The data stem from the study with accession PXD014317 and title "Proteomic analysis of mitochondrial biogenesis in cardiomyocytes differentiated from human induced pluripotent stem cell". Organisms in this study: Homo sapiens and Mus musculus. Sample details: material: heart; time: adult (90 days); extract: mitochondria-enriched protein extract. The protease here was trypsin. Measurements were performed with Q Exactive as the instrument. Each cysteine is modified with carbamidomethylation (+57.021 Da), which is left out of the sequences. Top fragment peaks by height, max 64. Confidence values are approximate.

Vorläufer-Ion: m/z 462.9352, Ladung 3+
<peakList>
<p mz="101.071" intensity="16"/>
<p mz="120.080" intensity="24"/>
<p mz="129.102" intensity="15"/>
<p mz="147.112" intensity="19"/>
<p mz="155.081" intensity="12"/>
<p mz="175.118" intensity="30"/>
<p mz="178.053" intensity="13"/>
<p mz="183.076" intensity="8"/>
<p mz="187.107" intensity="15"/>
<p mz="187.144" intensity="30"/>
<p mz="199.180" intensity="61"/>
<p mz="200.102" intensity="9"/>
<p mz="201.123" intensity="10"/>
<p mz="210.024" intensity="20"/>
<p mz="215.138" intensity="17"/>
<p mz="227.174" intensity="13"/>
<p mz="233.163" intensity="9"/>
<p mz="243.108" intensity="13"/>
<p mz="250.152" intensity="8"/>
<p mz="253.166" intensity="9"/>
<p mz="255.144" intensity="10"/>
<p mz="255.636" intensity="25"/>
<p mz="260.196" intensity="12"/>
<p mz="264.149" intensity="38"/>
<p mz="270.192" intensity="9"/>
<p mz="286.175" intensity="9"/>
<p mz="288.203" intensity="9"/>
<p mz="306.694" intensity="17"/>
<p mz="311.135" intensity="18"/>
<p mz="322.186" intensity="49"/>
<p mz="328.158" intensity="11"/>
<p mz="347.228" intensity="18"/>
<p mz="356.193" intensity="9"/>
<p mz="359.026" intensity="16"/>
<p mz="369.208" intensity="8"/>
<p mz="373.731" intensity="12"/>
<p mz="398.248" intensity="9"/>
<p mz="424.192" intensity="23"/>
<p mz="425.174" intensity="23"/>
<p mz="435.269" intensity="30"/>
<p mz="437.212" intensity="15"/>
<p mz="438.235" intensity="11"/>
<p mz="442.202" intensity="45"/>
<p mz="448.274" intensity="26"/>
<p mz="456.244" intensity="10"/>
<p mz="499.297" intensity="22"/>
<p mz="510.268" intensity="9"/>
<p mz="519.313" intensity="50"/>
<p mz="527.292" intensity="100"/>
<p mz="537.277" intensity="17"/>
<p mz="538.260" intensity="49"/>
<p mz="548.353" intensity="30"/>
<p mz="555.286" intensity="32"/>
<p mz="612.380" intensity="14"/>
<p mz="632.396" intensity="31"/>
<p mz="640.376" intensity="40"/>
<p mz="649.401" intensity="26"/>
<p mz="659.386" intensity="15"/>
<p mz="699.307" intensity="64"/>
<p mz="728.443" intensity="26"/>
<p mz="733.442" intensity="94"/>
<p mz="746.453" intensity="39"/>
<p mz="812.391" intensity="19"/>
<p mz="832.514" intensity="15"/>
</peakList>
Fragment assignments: y1 = 147.112, y2 = 260.196, y3 = 347.228, y4 = 448.274, y5 = 519.313, y6 = 632.396, y7 = 733.442, y8 = 832.514, b2 = 200.102, b3 = 328.158, b4 = 442.202, b5 = 555.286, y1-H2O = 129.102, b2-NH3 = 183.076, b3-NH3 = 311.135, b4-H2O = 424.192, b4-NH3 = 425.174, b5-H2O = 537.277, b5-NH3 = 538.260, a1 = 101.071, a5 = 527.292, TLA internal = 286.175, QNI internal = 356.193
Best hit: QAQNIVTLATSIK - secure
Modifications: none; Calculated monoisotopic mass: 1385.7878 Da; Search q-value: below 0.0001; Neutral mass: 1385.784 Da; Order not shown by the fragments: Q1-A2